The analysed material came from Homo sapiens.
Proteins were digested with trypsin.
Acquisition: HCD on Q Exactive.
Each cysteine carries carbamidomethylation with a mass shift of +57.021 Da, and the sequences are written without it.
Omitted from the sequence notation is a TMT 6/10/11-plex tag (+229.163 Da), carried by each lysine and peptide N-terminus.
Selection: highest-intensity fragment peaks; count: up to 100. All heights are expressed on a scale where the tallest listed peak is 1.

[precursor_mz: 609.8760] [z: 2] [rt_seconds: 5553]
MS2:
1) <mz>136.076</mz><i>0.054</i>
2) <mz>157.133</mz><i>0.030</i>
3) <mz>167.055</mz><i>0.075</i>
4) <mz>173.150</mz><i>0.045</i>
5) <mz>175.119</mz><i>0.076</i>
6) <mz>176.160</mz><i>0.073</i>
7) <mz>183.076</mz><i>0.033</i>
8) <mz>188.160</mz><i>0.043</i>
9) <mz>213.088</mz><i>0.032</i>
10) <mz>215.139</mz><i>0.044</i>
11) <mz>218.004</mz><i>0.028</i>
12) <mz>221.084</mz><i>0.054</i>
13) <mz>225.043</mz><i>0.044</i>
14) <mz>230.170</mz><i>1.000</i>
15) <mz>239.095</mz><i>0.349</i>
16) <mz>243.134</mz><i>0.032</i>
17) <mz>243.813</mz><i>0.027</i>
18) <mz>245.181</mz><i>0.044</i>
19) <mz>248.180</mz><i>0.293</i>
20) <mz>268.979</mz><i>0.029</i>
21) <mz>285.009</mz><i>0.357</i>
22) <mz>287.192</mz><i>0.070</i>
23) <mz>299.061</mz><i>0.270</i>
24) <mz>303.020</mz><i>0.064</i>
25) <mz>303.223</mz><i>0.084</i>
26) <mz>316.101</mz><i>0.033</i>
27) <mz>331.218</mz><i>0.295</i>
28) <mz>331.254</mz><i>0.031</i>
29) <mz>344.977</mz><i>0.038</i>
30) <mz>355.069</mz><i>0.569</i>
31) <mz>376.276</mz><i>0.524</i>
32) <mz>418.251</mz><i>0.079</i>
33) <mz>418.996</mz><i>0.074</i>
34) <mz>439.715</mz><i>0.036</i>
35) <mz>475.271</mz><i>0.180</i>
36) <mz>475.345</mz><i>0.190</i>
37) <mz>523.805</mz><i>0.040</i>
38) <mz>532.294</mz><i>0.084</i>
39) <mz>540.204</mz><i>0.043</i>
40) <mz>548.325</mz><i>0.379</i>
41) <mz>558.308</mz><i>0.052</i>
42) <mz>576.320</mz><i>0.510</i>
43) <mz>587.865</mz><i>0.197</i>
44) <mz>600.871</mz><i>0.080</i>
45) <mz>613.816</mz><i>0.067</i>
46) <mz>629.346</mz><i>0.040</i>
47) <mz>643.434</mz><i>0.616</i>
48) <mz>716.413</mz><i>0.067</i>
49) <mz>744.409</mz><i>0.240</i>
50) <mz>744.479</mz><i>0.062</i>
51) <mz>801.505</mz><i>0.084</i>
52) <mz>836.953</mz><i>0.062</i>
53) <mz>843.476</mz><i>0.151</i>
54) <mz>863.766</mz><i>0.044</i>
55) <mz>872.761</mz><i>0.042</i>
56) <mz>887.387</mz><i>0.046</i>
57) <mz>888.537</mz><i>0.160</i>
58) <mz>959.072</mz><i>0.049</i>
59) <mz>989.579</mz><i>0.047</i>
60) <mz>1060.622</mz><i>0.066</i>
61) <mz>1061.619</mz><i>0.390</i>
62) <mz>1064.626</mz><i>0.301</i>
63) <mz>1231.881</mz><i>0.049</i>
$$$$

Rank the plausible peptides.
1. TSGTPAVK (99%)

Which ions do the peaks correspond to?
376.276  y1
475.345  y2
643.434  y4
744.479  y5
801.505  y6
888.537  y7
331.218  b1
418.251  b2
475.271  b3
576.320  b4
744.409  b6
843.476  b7
558.308  b4-H2O
303.223  a1
548.325  a4
716.413  a6
600.871  p-H2O 2+
230.170  whole tag

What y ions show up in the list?
y1, y2, y4, y5, y6 and y7.